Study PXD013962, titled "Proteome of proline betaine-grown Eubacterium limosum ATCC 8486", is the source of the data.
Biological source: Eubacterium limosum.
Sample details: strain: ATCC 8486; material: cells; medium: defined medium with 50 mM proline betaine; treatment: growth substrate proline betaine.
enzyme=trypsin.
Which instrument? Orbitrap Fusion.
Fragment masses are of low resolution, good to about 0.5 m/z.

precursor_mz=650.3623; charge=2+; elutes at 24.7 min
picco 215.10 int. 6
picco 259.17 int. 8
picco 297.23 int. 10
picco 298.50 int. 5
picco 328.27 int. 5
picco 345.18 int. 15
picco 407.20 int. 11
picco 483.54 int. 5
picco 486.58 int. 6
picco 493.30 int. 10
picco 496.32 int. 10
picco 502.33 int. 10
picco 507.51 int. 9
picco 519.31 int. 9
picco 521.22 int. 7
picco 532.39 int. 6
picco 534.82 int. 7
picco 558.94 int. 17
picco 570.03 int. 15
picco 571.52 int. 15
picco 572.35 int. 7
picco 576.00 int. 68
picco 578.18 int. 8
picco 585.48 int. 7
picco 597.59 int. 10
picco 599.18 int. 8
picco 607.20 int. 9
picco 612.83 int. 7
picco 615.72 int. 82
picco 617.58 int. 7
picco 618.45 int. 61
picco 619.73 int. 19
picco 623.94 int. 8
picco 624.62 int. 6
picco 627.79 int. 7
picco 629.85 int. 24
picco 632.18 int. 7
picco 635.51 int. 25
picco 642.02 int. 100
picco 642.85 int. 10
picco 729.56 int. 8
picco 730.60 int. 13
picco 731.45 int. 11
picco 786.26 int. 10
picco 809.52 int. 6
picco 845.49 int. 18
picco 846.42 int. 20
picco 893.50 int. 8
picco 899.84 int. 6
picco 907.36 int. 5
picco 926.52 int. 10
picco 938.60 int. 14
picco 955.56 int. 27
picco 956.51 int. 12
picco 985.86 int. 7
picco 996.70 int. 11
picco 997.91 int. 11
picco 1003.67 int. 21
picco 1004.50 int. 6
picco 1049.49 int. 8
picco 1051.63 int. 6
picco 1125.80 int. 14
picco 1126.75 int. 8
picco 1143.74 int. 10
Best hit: RFPIQSPELGR
Estimated probability: 99%
Other possibilities: -
Share of listed intensity explained: 18%
From protein: Probable tRNA sulfurtransferase (thiI, A0AAC9QXX2)
Position in protein: 113-123
Neutral mass: 1298.710 Da
Ions assigned:
picco 215.10 int. 6 unknown
picco 259.17 int. 8 unknown
picco 297.23 int. 10 unknown
picco 298.50 int. 5 unknown
picco 328.27 int. 5 y3-NH3
picco 345.18 int. 15 y3
picco 407.20 int. 11 unknown
picco 483.54 int. 5 unknown
picco 486.58 int. 6 a4
picco 493.30 int. 10 unknown
picco 496.32 int. 10 b4-H2O
picco 502.33 int. 10 unknown
picco 507.51 int. 9 unknown
picco 519.31 int. 9 unknown
picco 521.22 int. 7 unknown
picco 532.39 int. 6 unknown
picco 534.82 int. 7 unknown
picco 558.94 int. 17 unknown
picco 570.03 int. 15 unknown
picco 571.52 int. 15 y5
picco 572.35 int. 7 y5 iso1
picco 576.00 int. 68 unknown
picco 578.18 int. 8 unknown
picco 585.48 int. 7 unknown
picco 597.59 int. 10 unknown
picco 599.18 int. 8 unknown
picco 607.20 int. 9 unknown
picco 612.83 int. 7 unknown
picco 615.72 int. 82 unknown
picco 617.58 int. 7 unknown
picco 618.45 int. 61 unknown
picco 619.73 int. 19 unknown
picco 623.94 int. 8 unknown
picco 624.62 int. 6 b5-H2O
picco 627.79 int. 7 unknown
picco 629.85 int. 24 unknown
picco 632.18 int. 7 unknown
picco 635.51 int. 25 unknown
picco 642.02 int. 100 unknown
picco 642.85 int. 10 unknown
picco 729.56 int. 8 b6
picco 730.60 int. 13 unknown
picco 731.45 int. 11 unknown
picco 786.26 int. 10 unknown
picco 809.52 int. 6 b7-NH3
picco 845.49 int. 18 unknown
picco 846.42 int. 20 unknown
picco 893.50 int. 8 unknown
picco 899.84 int. 6 unknown
picco 907.36 int. 5 unknown
picco 926.52 int. 10 unknown
picco 938.60 int. 14 b8-NH3
picco 955.56 int. 27 b8
picco 956.51 int. 12 b8 iso1
picco 985.86 int. 7 unknown
picco 996.70 int. 11 y9
picco 997.91 int. 11 unknown
picco 1003.67 int. 21 unknown
picco 1004.50 int. 6 unknown
picco 1049.49 int. 8 unknown
picco 1051.63 int. 6 b9-NH3
picco 1125.80 int. 14 b10
picco 1126.75 int. 8 unknown
picco 1143.74 int. 10 y10